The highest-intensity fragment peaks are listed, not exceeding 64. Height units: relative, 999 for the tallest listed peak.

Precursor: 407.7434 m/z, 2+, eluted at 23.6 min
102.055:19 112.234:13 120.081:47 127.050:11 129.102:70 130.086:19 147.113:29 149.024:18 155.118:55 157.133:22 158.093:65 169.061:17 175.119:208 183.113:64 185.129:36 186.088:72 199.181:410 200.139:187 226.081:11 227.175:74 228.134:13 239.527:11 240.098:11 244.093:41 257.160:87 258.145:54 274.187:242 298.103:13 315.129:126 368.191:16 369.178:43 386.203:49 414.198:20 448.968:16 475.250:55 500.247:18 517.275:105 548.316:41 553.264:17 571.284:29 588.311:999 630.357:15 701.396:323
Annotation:
ion	m/z
y1	175.119
y2	274.187
y4	517.275
y5	588.311
y6	701.396
b2	227.175
y1-17	158.093
y2-17	257.160
y3-17	386.203
y4-17	500.247
y5-17	571.284
a2	199.181
internal IA-28	157.133
internal IA	185.129
internal AN	186.088
internal NE-18	226.081
internal NE	244.093
internal ANE	315.129
internal ANEV	414.198
imm(E)	102.055
Hits:
* IIANEVR | fairly high
Formula: C35H63N11O11
Calculated monoisotopic mass: 813.4709 Da
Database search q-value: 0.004
Measured neutral mass: 813.472 Da
Order not fixed by the main ion series: N4-E5

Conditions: Sample details: organism: Treponema pedis; material: cell pellet. Digestion enzyme: trypsin. Which instrument? Q Exactive.